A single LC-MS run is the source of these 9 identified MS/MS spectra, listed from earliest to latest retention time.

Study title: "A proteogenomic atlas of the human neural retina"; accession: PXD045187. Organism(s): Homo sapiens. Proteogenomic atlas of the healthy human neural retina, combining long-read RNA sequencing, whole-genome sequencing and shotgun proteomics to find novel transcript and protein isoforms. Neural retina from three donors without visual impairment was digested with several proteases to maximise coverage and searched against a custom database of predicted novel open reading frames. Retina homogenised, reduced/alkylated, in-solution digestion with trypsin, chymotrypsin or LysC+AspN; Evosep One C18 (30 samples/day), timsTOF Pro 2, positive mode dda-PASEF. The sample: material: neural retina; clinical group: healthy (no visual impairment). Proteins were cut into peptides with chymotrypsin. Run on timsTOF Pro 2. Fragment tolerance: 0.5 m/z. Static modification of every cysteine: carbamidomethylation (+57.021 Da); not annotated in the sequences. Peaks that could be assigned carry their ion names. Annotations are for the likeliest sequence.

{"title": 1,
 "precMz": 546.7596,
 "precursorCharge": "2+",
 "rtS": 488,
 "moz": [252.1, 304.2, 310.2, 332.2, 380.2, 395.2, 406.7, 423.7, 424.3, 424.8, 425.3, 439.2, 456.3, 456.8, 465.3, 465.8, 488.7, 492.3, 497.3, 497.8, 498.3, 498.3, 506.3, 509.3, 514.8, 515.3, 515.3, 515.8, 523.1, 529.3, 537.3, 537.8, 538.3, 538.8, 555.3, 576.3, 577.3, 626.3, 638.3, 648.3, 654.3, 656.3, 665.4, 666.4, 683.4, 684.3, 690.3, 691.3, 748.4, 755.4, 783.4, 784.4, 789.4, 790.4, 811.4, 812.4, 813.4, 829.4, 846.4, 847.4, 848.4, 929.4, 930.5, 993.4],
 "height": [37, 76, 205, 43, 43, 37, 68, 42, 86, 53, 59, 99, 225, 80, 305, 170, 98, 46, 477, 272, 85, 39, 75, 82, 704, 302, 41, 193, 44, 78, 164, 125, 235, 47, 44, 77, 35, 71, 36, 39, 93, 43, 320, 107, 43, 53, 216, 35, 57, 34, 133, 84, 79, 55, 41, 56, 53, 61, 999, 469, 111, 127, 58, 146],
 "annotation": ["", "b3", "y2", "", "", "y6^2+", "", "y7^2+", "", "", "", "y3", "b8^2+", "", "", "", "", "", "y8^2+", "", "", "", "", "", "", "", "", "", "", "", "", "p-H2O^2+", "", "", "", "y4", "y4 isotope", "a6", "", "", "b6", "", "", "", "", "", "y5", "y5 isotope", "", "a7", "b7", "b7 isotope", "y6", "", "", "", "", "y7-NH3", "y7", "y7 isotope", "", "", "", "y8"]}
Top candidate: VM[Oxidation]GVNHEKY
Confidence: 99%
Modified residues: oxidation on M2 | Formula: C47H73N13O15S | Theoretical neutral mass: 1091.5070 Da | From protein: Glyceraldehyde-3-phosphate dehydrogenase (GAPDH, P04406) | Residues: 132-140

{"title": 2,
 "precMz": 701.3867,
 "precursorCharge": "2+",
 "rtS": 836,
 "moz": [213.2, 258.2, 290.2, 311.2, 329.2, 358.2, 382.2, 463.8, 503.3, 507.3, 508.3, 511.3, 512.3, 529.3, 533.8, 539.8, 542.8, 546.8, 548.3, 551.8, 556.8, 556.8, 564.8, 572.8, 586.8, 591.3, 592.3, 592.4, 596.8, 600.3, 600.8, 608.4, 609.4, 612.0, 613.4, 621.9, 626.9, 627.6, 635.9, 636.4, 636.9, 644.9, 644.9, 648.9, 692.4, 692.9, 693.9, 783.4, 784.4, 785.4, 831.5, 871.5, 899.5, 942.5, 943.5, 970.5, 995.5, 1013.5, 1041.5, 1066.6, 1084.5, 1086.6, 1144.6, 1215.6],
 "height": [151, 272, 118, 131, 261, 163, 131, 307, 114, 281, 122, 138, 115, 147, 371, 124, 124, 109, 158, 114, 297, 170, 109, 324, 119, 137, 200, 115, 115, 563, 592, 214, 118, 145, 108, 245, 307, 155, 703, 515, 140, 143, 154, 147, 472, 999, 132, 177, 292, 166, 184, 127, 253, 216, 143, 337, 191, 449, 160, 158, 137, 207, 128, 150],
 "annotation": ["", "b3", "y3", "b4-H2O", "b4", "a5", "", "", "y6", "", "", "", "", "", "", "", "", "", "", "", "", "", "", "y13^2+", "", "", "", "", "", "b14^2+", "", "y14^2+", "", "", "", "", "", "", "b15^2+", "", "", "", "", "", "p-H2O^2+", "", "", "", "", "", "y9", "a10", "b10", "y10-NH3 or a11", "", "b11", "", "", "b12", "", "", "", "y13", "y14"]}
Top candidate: SVAAGGKKAEAAASAL
Confidence: 99%
Modified residues: none | Formula: C59H104N18O21 | Theoretical neutral mass: 1400.7623 Da | From protein: Charged multivesicular body protein 2a (CHMP2A, O43633) | Residues: 190-205

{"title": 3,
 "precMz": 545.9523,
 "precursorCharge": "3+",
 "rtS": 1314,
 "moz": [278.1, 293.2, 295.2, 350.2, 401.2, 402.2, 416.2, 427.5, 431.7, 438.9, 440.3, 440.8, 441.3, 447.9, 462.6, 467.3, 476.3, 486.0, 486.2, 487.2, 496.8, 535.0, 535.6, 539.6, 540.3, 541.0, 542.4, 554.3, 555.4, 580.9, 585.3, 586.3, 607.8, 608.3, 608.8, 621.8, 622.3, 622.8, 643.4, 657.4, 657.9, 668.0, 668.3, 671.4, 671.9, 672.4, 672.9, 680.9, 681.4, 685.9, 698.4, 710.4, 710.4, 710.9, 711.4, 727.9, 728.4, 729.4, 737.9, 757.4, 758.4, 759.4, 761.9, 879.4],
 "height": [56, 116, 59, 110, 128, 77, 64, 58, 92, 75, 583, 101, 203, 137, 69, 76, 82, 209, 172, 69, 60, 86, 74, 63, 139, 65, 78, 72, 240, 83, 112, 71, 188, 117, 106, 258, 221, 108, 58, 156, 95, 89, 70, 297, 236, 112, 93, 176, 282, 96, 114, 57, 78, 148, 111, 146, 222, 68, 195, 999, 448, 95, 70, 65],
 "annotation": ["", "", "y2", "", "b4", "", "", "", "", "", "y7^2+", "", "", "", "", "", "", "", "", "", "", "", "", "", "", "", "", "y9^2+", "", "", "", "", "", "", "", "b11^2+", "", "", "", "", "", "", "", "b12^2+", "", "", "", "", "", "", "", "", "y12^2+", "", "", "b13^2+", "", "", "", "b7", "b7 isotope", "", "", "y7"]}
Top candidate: SEAIKLDPHNHVLY
Confidence: 99%
Modified residues: none | Formula: C74H114N20O22 | Theoretical neutral mass: 1634.8417 Da | From protein: Stress-induced-phosphoprotein 1 (STIP1, P31948) | Residues: 28-41

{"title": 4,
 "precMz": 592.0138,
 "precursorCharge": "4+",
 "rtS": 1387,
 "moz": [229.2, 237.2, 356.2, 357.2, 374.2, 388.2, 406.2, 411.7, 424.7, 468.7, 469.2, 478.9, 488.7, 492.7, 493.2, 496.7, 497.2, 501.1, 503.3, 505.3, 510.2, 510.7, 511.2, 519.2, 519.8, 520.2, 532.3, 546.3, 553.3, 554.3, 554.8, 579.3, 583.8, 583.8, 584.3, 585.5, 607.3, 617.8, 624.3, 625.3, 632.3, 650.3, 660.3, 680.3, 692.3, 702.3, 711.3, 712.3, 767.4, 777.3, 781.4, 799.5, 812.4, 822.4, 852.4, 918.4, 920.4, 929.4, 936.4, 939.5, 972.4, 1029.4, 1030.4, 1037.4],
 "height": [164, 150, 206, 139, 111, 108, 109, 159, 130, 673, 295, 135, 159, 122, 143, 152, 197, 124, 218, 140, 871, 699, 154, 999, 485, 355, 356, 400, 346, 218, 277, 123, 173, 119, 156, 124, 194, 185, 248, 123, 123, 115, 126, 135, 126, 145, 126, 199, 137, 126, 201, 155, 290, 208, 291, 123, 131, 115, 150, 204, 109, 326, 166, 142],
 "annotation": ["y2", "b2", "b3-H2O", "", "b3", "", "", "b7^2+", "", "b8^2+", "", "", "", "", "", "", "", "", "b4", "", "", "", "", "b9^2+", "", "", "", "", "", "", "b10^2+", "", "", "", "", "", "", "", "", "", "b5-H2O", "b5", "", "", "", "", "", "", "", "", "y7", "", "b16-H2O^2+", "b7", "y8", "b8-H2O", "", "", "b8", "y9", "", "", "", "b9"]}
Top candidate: HVHEFGDNTAGCTSAGPHFNPL
Confidence: 99%
Modified residues: only the fixed ones | Formula: C102H145N31O33S | Theoretical neutral mass: 2364.0342 Da | From protein: Superoxide dismutase [Cu-Zn] (SOD1, P00441) | Residues: 47-68

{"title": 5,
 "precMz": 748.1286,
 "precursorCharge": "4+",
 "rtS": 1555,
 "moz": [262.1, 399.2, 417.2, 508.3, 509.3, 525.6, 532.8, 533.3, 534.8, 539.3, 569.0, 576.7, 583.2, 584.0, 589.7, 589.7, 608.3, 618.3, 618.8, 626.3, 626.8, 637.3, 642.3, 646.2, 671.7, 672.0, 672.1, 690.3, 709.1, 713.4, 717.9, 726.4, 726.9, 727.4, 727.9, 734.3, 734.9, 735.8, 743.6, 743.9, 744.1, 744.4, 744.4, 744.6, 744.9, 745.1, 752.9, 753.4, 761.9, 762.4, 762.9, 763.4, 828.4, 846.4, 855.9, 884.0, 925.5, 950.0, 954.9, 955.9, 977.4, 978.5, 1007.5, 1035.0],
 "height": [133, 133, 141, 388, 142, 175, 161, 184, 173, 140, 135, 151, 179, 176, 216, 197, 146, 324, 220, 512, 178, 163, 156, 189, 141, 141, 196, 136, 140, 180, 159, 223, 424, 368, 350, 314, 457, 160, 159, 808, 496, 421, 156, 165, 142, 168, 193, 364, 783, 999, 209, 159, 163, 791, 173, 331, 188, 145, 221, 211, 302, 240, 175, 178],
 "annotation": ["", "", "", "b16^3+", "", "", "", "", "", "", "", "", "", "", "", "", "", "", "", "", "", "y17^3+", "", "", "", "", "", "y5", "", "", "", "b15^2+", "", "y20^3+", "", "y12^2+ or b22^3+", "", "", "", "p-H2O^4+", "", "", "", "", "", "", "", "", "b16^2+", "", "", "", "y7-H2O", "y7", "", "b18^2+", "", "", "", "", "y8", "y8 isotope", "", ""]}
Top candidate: QGGAKRVIISAPSADAPM[Oxidation]FVMGVNHEKY
Confidence: 85%
Other contenders: QGGAKRVIISAPSADAPMFVM[Oxidation]GVNHEKY, probability 5%
Modified residues: oxidation on M18 | Formula: C131H209N37O39S2 | Theoretical neutral mass: 2988.4950 Da | From protein: Glyceraldehyde-3-phosphate dehydrogenase (GAPDH, P04406) | Residues: 113-140

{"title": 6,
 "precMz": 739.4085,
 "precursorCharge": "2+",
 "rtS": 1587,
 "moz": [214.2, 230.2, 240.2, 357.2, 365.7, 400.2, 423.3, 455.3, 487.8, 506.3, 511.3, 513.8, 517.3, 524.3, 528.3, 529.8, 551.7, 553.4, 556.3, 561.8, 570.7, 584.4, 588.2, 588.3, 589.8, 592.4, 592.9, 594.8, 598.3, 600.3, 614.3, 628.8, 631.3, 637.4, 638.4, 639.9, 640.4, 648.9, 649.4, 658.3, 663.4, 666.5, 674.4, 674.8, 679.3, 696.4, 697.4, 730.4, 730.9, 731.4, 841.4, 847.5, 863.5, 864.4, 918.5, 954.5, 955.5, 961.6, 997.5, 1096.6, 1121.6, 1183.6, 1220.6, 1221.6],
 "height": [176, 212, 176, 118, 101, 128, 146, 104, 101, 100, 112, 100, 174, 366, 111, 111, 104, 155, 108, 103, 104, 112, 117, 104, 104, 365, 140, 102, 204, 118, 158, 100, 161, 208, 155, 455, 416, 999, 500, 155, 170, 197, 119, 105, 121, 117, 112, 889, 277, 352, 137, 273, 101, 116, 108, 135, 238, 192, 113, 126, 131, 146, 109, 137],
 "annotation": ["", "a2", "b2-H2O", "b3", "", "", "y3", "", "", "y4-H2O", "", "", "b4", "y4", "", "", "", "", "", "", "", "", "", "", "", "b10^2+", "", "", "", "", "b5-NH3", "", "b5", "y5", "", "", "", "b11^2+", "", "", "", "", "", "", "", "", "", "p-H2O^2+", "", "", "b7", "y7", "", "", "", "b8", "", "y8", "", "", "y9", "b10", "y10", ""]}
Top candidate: EKVCNPIITKLY
Confidence: 99%
Modified residues: only the fixed ones | Formula: C67H112N16O19S | Theoretical neutral mass: 1476.8010 Da | From protein: Heat shock cognate 71 kDa protein (HSPA8, P11142) | Residues: 600-611

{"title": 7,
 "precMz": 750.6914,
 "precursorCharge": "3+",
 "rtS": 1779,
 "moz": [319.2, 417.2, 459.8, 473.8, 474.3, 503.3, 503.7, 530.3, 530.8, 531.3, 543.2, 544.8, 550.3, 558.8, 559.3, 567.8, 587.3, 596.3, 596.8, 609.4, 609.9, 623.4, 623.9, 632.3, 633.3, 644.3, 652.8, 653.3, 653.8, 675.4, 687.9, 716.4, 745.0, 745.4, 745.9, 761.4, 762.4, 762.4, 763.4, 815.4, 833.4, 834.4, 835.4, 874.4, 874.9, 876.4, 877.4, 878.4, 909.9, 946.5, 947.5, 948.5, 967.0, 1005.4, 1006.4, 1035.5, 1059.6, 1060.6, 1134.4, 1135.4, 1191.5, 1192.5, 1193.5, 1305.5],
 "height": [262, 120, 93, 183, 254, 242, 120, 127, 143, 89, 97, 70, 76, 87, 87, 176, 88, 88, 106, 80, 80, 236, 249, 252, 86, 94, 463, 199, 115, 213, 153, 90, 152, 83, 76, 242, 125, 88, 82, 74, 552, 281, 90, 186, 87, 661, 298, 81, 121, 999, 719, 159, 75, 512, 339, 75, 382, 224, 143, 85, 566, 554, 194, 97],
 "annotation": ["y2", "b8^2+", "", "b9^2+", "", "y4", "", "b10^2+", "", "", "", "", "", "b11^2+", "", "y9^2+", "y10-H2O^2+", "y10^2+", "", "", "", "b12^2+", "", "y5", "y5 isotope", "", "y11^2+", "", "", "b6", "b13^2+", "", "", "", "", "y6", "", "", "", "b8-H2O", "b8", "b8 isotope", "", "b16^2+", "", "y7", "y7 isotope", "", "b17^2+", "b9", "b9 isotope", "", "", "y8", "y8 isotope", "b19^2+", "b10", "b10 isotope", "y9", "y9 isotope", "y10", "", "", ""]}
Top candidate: VNHPQVSALLGEEDEEALHY
Confidence: 99%
Modified residues: none | Formula: C98H148N26O35 | Theoretical neutral mass: 2249.0600 Da | From protein: Protein SET (SET, Q01105) | Residues: 100-119

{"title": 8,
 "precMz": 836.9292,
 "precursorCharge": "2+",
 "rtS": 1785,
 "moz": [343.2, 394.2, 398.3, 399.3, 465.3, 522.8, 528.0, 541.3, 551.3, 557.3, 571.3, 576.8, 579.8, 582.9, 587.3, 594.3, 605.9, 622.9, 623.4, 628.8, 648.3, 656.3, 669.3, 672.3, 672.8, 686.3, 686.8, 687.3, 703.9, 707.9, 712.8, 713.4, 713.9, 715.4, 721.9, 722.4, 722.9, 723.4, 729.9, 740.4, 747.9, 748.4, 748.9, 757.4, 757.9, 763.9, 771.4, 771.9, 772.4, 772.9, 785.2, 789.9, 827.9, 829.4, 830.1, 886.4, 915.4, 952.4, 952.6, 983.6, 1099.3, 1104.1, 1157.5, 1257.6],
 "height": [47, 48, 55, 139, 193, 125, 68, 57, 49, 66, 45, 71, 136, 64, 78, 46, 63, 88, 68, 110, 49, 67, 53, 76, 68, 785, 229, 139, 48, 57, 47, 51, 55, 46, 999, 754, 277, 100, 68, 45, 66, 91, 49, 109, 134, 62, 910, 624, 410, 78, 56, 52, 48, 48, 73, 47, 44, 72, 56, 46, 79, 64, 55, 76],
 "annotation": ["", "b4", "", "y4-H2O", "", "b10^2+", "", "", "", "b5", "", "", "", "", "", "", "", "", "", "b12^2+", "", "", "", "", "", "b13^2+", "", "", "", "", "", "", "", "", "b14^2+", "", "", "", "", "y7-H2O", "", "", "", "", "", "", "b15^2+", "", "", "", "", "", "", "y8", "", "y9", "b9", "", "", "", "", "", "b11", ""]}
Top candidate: AKGHYTEGAELVDAVL
Confidence: 99%
Modified residues: none | Formula: C74H117N19O25 | Theoretical neutral mass: 1671.8468 Da

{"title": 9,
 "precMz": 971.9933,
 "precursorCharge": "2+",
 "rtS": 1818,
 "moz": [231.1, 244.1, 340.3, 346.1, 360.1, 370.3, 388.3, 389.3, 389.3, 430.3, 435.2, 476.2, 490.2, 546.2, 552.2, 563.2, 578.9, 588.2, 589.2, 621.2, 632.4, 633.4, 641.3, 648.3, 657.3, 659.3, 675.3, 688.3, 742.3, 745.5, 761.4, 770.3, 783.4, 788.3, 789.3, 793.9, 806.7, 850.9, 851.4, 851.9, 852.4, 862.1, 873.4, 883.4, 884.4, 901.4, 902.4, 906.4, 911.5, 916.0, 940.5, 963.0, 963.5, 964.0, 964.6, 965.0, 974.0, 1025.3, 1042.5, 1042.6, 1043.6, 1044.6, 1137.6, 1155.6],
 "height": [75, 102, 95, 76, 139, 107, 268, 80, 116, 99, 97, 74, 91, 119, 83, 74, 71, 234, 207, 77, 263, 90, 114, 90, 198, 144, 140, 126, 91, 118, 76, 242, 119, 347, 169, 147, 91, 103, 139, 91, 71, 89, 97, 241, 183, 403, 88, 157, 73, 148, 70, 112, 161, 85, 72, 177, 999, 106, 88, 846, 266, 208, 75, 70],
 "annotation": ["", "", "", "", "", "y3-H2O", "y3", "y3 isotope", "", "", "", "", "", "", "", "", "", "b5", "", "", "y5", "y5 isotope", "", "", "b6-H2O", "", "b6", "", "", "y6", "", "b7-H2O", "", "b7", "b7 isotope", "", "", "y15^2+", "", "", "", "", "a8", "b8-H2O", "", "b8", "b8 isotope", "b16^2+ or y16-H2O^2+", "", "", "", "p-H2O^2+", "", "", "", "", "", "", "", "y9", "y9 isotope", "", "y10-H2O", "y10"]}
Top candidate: LEDDDSLLPAEIEDKKL
Confidence: 99%
Modified residues: none | Formula: C84H139N19O33 | Theoretical neutral mass: 1941.9783 Da | From protein: Interphotoreceptor matrix proteoglycan 2 (IMPG2, Q9BZV3) | Residues: 633-649